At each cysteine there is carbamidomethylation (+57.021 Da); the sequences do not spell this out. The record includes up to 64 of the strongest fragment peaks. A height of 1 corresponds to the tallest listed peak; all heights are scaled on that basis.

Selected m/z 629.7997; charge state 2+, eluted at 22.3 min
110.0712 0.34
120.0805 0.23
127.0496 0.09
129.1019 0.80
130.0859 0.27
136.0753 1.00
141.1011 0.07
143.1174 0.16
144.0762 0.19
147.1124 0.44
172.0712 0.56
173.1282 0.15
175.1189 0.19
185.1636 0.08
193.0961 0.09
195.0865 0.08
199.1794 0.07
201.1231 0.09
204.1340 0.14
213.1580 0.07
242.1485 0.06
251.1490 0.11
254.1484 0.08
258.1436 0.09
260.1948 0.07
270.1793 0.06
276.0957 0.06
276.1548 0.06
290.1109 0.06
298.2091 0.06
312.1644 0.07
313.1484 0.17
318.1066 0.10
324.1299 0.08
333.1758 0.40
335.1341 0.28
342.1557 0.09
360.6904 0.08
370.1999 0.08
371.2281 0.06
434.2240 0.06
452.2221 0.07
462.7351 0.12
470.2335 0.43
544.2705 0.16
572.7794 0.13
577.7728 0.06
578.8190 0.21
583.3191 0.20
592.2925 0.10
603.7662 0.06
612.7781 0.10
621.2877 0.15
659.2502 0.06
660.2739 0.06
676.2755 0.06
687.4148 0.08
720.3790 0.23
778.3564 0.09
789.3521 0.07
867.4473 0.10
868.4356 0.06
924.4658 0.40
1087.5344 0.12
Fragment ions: y1 +K 147.1124; y2 +E 276.1548; y3 +G 333.1758; y4 +H 470.2335; y5 +L 583.3191; y6 +H 720.3790; y6 2+ 360.6904; y7 +F 867.4473; y7 2+ 434.2240; y8 +G 924.4658; y8 2+ 462.7351; y9 +Y 1087.5344; y9 2+ 544.2705; y10 2+ +G 572.7794; b2 +NG 172.0712; b3 +Y 335.1341; b6 +GFH 676.2755; y1-H2O 129.1019; y1-NH3 130.0859; y2-H2O 258.1436; y4-H2O 452.2221; b3-NH3 318.1066; b6-NH3 659.2502; a2 144.0762; precursor-NH3 2+ 621.2877; internal HG 195.0865; internal HL 251.1490; internal HGE 324.1299; internal GFH 342.1557; Imm-H 110.0712; Imm-F 120.0805; Imm-Y 136.0753
Matches:
- NGYGFHLHGEK [near certain, 99%]
Modifications: none | Calculated mass: 1257.5891 Da | Share of listed intensity explained: 72% | Protein match: Na(+)/H(+) exchange regulatory cofactor NHE-RF1 (NHERF1, O14745) | Residues: 22-32 | Protein's organism: Homo sapiens | Measured neutral mass: 1257.585 Da

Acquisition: The specimen is from Homo sapiens. Fragmented using HCD.